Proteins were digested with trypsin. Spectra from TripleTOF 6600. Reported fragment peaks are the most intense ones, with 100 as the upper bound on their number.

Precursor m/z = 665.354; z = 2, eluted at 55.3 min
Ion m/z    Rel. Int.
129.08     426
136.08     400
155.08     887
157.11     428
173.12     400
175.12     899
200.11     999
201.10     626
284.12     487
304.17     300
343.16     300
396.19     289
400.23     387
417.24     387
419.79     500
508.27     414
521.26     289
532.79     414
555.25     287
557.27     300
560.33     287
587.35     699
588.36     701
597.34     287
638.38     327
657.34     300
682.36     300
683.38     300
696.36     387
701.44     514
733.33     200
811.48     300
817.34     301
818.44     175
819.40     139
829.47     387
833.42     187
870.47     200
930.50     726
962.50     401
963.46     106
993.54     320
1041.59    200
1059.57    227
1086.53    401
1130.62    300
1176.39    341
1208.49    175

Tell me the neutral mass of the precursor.
Applying (m/z − 1.00728) × 2 yields 1328.693 Da.

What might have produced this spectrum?
GAAAETEIAVLER
Probability correct: 99%

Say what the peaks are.
y2	304.17
y3	417.24
y5	587.35
y7	829.47
y9	1059.57
y10	1130.62
b3	200.11
y1-H2O	157.11
y7-H2O	811.48

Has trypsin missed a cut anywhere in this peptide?
Zero.

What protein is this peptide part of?
Aminopeptidase N (Cgl2426, Q8NMY7), residues 610 to 622.